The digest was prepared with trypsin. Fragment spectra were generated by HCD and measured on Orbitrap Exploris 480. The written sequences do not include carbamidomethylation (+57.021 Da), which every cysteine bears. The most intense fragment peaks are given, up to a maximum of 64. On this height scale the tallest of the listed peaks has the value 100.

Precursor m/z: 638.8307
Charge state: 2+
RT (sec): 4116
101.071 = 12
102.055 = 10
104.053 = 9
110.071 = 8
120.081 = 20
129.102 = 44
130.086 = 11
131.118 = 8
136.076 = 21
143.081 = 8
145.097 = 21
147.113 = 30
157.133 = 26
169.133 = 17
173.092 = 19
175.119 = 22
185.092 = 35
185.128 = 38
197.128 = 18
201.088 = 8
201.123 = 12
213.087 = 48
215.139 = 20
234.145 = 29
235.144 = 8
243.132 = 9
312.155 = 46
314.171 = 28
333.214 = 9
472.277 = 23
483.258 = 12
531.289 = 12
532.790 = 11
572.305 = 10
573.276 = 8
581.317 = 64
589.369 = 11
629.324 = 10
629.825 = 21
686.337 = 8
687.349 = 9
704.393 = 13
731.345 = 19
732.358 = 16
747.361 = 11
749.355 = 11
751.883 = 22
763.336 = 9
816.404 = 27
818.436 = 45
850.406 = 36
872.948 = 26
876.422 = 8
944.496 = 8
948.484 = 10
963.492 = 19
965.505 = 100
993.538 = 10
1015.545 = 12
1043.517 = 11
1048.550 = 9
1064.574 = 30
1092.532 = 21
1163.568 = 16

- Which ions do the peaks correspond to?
  147.113 y1 +K | 234.145 y2 +S | 333.214 y3 +V | 589.369 y5 +QK | 704.393 y6 +D | 818.436 y7 +N | 965.505 y8 +F | 483.258 y8++ | 1064.574 y9 +V | 532.790 y9++ | 581.317 y10++ +P | 213.087 b2 +DP | 312.155 b3 +V | 1043.517 b9 | 129.102 y1-H2O | 130.086 y1-NH3 | 948.484 y8-NH3 | 185.092 a2 | 629.825 precursor-H2O++ | 169.133 PV-CO internal | 197.128 PV internal | 101.071 Imm-Q | 120.081 Imm-F

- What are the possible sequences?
  DPVFNDQKVSK
Probability correct: 99%

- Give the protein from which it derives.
  Small ribosomal subunit protein uS7 (rpsG, Q8A473, Bacteroides thetaiotaomicron), residues 14 to 24; the same sequence is also encoded elsewhere (other genes: 2).

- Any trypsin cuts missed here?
  n = 1; after K8.